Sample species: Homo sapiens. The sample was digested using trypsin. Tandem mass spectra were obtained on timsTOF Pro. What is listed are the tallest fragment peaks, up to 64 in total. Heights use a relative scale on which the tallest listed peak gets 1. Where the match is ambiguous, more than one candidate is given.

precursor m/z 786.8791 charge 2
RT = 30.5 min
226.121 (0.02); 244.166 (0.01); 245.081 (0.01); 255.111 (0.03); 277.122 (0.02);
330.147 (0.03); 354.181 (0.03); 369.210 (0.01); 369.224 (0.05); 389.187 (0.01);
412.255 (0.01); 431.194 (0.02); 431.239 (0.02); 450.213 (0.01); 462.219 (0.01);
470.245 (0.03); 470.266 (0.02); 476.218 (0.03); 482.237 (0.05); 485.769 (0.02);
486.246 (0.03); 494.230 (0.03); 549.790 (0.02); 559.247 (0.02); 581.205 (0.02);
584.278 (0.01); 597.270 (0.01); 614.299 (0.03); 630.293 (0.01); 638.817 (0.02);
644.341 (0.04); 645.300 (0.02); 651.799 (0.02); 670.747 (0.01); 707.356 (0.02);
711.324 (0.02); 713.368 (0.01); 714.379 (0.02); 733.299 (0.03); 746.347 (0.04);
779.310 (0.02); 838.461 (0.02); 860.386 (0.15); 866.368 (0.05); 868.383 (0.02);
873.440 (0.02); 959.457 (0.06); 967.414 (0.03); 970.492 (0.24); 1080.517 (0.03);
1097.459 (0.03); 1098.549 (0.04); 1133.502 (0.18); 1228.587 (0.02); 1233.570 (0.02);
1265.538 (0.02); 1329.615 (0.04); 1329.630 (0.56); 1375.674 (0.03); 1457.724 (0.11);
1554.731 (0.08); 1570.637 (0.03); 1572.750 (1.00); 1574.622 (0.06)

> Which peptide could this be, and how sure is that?
DKPVC(+71.04)VNTYGSYR [0.99]

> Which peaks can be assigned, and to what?
| m/z | ion |
|---|---|
| 226.121 | b2-18 |
| 470.245 | int PVC(+71.04)V |
| 482.237 | y4 |
| 597.270 | b5-17 |
| 614.299 | b5 |
| 645.300 | y5 |
| 713.368 | b6 |
| 746.347 | y6 |
| 860.386 | y7 |
| 959.457 | y8 |
| 1133.502 | y9 |
| 1329.630 | y11 |
| 1457.724 | y12 |
| 1572.750 | p |

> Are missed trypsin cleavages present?
Missed cleavages: none.

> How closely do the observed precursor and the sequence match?
Calculated m/z 786.8774 implies an error of +2.2 ppm.

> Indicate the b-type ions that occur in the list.
b5 and b6.